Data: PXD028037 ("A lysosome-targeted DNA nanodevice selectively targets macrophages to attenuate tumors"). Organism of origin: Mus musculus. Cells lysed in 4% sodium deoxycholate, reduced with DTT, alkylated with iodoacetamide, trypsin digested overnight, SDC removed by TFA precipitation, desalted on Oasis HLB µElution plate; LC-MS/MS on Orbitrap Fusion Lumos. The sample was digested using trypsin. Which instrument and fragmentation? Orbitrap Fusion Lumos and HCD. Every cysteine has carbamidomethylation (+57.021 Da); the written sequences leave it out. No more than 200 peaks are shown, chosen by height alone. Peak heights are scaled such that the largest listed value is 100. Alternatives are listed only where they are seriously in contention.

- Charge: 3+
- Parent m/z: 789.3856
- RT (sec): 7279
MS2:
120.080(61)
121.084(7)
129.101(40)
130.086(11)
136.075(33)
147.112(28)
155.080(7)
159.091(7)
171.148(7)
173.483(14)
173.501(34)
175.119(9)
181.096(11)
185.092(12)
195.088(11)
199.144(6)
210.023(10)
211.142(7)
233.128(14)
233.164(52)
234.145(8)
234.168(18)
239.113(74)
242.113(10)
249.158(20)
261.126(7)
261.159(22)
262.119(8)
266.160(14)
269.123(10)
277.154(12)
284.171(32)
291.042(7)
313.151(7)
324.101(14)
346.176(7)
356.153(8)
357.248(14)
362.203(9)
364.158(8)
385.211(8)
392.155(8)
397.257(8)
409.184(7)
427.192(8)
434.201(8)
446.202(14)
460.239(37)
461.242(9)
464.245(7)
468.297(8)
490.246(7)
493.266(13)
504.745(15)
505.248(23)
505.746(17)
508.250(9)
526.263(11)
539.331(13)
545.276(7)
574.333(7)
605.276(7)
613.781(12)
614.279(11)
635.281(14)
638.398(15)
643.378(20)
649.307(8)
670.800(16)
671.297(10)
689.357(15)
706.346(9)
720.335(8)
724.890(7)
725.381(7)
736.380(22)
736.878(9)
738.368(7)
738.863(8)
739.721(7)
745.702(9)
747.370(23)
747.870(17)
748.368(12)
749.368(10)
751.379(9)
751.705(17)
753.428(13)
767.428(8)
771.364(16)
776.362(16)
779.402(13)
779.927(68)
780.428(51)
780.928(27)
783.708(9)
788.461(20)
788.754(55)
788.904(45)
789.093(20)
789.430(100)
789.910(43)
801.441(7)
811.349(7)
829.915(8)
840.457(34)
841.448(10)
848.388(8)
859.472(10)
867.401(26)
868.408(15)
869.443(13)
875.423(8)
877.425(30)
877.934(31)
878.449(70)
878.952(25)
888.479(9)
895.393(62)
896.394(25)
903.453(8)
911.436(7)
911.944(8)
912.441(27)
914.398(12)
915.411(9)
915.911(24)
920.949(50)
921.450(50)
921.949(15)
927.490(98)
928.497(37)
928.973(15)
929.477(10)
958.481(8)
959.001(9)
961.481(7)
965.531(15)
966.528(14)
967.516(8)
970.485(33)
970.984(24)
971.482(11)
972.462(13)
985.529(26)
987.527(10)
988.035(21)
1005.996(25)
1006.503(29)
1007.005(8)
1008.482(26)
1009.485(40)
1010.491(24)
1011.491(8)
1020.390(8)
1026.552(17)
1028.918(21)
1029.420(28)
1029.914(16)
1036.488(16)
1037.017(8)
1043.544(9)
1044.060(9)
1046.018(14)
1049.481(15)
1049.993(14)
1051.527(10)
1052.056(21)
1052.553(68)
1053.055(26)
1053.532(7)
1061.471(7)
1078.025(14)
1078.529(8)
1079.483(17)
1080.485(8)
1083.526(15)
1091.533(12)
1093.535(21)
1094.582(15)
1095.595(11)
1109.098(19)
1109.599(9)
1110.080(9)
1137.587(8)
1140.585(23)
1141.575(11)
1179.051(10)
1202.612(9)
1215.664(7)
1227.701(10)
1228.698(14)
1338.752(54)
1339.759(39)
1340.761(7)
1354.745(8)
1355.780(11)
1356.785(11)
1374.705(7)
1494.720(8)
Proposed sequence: no peptide assigned
Measured neutral mass: 2365.135 Da